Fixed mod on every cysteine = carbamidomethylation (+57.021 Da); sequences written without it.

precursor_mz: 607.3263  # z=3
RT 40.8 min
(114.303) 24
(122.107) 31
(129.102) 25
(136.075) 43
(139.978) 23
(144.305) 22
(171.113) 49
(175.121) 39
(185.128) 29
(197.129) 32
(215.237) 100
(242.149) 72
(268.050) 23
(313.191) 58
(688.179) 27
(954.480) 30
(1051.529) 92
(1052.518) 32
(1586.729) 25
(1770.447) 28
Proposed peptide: IGALAITEPGGGSDVGHLR
Assignment confidence: 90%
Other candidates: none close
Modified residues: none
Theoretical neutral mass: 1818.9588 Da
Error: -1.0 ppm
Explained intensity: 35%
Bond coverage: 5 of 18
Annotation:
(114.303) 24 ?
(122.107) 31 ?
(129.102) 25 ?
(136.075) 43 ?
(139.978) 23 ?
(144.305) 22 ?
(171.113) 49 b2
(175.121) 39 y1
(185.128) 29 ?
(197.129) 32 ?
(215.237) 100 ?
(242.149) 72 b3
(268.050) 23 ?
(313.191) 58 ?
(688.179) 27 ?
(954.480) 30 y10
(1051.529) 92 y11
(1052.518) 32 ?
(1586.729) 25 ?
(1770.447) 28 ?

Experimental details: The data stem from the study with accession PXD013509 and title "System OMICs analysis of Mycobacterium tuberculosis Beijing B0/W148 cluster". Taxonomy: Mycobacterium tuberculosis. Sample conditions: material: cells; medium: Middlebrook 7H9 with OADC; extract: whole-cell lysate, in-gel trypsin digest. Digestion enzyme: trypsin. The instrument used was Q Exactive.